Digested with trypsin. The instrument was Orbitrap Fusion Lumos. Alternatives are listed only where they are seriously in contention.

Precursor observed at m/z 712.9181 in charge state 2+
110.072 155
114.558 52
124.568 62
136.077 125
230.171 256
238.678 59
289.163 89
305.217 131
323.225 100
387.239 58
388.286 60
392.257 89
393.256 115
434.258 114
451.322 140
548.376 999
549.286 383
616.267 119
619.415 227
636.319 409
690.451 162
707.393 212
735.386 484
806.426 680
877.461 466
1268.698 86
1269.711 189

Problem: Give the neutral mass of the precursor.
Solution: Evaluating 2 × (m/z − 1.00728) gives 1423.822 Da.

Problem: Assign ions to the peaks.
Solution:
- 305.22: cleaved tag
- 434.26: b1
- 451.32: y1
- 548.38: y2
- 549.29: b2
- 619.42: y3
- 636.32: b3
- 690.45: y4
- 707.39: a4
- 735.39: b4
- 806.43: b5
- 877.46: b6

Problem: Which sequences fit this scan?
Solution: (tmtpro)-EDSVAAPK(tmtpro)
Match probability: 99%

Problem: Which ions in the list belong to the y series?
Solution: y1, y2, y3 and y4.